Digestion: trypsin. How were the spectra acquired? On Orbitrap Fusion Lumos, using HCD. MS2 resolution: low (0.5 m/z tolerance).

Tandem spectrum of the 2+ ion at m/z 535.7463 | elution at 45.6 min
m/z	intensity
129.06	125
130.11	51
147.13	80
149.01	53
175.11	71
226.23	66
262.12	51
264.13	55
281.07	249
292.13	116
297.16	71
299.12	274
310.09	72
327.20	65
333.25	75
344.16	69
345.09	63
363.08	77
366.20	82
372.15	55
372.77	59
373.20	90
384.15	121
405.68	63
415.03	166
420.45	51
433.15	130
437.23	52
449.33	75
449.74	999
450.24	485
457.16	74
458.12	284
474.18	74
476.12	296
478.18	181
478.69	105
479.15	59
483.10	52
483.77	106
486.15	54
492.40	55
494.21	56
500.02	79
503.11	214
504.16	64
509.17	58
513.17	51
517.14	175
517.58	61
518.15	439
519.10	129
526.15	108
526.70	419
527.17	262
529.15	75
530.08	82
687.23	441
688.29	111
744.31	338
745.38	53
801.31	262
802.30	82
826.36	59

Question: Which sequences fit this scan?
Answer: DGPGGPQEASR
How sure: high, 99%

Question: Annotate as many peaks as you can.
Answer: y9++ 449.74 | y6 687.23 | precursor-H2O++ 526.70 | y7 744.31 | a4 299.12 | y8 801.31 | y10++ 478.18 | b5 384.15 | y6 13C 688.29 | y8 13C 802.30 | b5-H2O 366.20 | y3 333.25 | y1 175.11 | y6++ 344.16 | b4 327.20 | y7++ 372.77 | y7 13C 745.38 | y2 262.12

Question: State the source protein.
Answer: Serine/threonine-protein kinase PAK 4 (Pak4, Q8BTW9), residues 165 to 175.

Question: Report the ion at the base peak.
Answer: m/z 449.74 corresponds to y9++, i.e. the last 9 residues (PGGPQEASR), charge 2+.